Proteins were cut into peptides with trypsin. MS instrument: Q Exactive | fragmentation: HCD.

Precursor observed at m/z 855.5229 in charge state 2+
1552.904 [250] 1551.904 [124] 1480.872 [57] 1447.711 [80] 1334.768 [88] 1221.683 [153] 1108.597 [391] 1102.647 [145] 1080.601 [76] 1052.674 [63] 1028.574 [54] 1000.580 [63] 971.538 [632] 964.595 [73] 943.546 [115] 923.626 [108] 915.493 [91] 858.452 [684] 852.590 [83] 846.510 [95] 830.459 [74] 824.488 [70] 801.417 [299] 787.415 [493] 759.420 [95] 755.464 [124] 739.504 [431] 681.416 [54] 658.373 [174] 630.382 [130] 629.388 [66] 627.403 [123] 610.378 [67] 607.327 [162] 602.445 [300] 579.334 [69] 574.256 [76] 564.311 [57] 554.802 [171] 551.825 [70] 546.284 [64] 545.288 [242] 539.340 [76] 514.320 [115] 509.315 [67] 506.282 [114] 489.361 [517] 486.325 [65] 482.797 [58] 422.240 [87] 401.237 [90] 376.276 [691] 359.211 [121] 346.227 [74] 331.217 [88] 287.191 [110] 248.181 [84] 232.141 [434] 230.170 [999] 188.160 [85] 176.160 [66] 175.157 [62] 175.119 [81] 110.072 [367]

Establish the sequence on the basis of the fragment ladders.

The precursor appears at m/z 855.5229 with charge 2+; its neutral mass is 1709.031 Da.

Here is the y series, read from the C-terminus and starting from water plus a proton (19.018):
y1 376.276: +357.258 = K(+229.16)
y2 489.361: +113.085 = L/I
y3 602.445: +113.084 = L/I
y4 739.504: +137.059 = H
y5 852.590: +113.086 = L/I
y6 923.626: +71.036 = A
y7 1052.674: +129.048 = E
Last y ion to whole peptide (MH+): 657.36 = a stretch of undetermined residues

Reading the b ions from the N-terminus, with a proton (1.007) as the start:
b1 287.191: +286.184 = G with the terminal +229.16
b(n) 545.288: +258.097 = maybe E + E
b(n) 658.373: +113.085 = L/I
b(n) 787.415: +129.042 = E
b(n) 858.452: +71.037 = A
b(n) 971.538: +113.086 = L/I
b(n) 1108.597: +137.059 = H
b(n) 1221.683: +113.086 = L/I
b(n) 1334.768: +113.085 = L/I
From the last b ion to the whole peptide (MH+, less water): 357.26 = K(+229.16)

What the steps support is (+229.16)-G(258.097 Da)LEALHLLK(+229.16); they leave the rest open. Read L as L or I.

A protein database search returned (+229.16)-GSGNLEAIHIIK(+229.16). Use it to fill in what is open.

SGN weighs 258.096, for the gap of 258.097.
Peptide mass: 1709.024 Da (calculated).

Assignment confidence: 0.99
Peaks accounted for: 376.276 y1+ +K(+229.16) | 489.361 y2+ +I | 602.445 y3+ +I | 739.504 y4+ +H | 852.590 y5+ +I | 923.626 y6+ +A | 1052.674 y7+ +E | 287.191 b1+ +(+229.16)-G | 545.288 b4+ +SGN | 658.373 b5+ +L | 787.415 b6+ +E | 858.452 b7+ +A | 971.538 b8+ +I | 1108.597 b9+ +H | 554.802 b9++ | 1221.683 b10+ +I | 1334.768 b11+ +I | 546.284 b9-NH3++ | 346.227 a2+ | 630.382 a5+ | 759.420 a6+ | 830.459 a7+ | 943.546 a8+ | 1080.601 a9+ | 846.510 prec-H2O++ | 110.072 immonium H | 230.170 whole tag